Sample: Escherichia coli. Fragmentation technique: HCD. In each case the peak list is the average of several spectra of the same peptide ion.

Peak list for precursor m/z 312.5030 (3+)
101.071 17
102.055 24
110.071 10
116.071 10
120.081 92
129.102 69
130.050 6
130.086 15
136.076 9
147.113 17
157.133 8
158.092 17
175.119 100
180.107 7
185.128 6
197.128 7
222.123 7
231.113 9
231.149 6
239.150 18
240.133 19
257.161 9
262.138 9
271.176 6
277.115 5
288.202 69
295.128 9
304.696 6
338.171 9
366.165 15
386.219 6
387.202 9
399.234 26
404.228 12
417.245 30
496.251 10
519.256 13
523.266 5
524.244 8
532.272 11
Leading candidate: KQFDELR, probability 0.99
Chemical formula: C41H66N12O13
Monoisotopic mass: 934.4872 Da
Share of listed intensity explained: 65%
From protein: Cytochrome c-type protein TorC (torC, P33226)
Position in protein: 190-196
Species: Escherichia coli
Residues whose order the peaks leave open: K1-Q2
What each peak is:
Q immonium: 101.071
E immonium: 102.055
b2-H2O++: 120.081
y1-NH3: 158.092
y1: 175.119
b2-H2O: 239.150
b2-NH3: 240.133
b2: 257.161
y2-NH3: 271.176
y2: 288.202
b3-H2O: 386.219
b3-NH3: 387.202
y3-H2O: 399.234
b3: 404.228
y3: 417.245
b4: 519.256
y4: 532.272